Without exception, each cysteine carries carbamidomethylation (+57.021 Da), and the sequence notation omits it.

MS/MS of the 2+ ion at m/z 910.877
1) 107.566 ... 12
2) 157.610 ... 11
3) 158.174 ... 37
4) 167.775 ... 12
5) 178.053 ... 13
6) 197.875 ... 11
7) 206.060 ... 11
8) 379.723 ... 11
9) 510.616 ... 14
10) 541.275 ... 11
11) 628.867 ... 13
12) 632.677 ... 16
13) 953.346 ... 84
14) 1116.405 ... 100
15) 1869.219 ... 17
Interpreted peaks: 953.346 -> y(8)+ | 1116.405 -> y(9)+ +Y
Possible identities:
* LGSFNWYGEQCSCGR [60%]
Measured neutral mass: 1819.739 Da

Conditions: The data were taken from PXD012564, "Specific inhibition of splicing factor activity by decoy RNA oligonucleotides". Source organism: Homo sapiens. Conditions of this sample: strain: HEK293; material: nuclear extract; extract: biotinylated RNA oligonucleotide pull-down. The peptides come from proteins digested with trypsin. Spectrometer: Q Exactive. Charge deconvolution was applied to those fragments whose charge was readable.